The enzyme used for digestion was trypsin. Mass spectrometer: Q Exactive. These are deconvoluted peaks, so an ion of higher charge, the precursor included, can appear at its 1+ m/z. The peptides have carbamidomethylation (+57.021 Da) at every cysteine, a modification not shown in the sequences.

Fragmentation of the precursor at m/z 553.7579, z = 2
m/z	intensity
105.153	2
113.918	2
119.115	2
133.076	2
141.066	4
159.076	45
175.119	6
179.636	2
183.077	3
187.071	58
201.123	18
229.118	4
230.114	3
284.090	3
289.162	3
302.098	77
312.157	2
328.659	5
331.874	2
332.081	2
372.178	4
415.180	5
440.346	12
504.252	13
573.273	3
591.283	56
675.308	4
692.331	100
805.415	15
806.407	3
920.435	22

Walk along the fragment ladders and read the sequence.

At charge 2+, a precursor m/z of 553.7579 gives a neutral mass of 1105.501 Da.

y ions in order from the C-terminus, measured from water plus a proton (19.018):
y1 175.119: +156.101 = R
y2 289.162: +114.043 = N
y4 504.252: +215.090 = a gap that fits N + T, or Q + S (order open)
y5 591.283: +87.031 = S
y6 692.331: +101.048 = T
y7 805.415: +113.084 = L/I
y8 920.435: +115.020 = D
What remains between the final y ion and the whole peptide (MH+)? 186.07 = a gap that fits W, or A + D, or E + G (order open)

b series from the N-terminal end, starting value H+ (1.007):
b ion 187.071: +186.064 = a gap that fits W, or A + D, or E + G (order open)
b ion 302.098: +115.027 = D
b ion 415.180: +113.082 = L/I

That gives <186.064>DLTS<215.090>NR; these steps do not settle the rest. Each L may be isoleucine.

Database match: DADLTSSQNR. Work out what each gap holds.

Gap 186.064 -> DA (186.064)
Gap 215.090 -> SQ (215.091)
Its calculated mass is 1105.500 Da, and the precursor gives 1105.501.

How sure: 99%
Assignments: {"692.331": "y6", "302.098": "b3", "187.071": "b2", "591.283": "y5", "159.076": "a2", "920.435": "y8", "201.123": "int(DL-CO)", "805.415": "y7", "504.252": "y4", "175.119": "y1", "415.180": "b4", "675.308": "y6-NH3", "229.118": "int(DL)", "289.162": "y2", "573.273": "y5-H2O", "284.090": "b3-H2O"}